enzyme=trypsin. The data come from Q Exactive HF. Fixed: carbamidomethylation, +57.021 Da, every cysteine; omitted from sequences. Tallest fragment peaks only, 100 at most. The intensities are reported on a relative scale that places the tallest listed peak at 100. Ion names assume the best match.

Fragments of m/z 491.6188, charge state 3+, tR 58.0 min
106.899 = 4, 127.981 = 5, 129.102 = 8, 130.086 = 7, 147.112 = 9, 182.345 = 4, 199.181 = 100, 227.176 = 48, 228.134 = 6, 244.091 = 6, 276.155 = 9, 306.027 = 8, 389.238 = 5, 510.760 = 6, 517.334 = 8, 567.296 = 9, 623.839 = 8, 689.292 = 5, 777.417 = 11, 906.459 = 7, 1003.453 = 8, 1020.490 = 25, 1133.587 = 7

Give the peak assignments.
{"147.112": "y1 +K", "276.155": "y2 +E", "389.238": "y3 +L", "517.334": "y4 +K", "777.417": "y6 +ME", "906.459": "y7 +E", "510.760": "y8^2 +N", "1133.587": "y9 +L", "567.296": "y9^2", "623.839": "y10^2 +L", "227.176": "b2 +IL", "129.102": "y1-18", "130.086": "y1-17", "199.181": "a2", "228.134": "internal LN", "244.091": "internal NE"}

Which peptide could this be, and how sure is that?
ILLLNEMEKLEK (very strong)

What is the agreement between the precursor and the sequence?
The m/z should be 491.6179 in theory, so the error is +1.7 ppm.

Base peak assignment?
The annotation at m/z 199.181 is a2, which stands for the first 2 residues (IL), charge 1+, minus CO.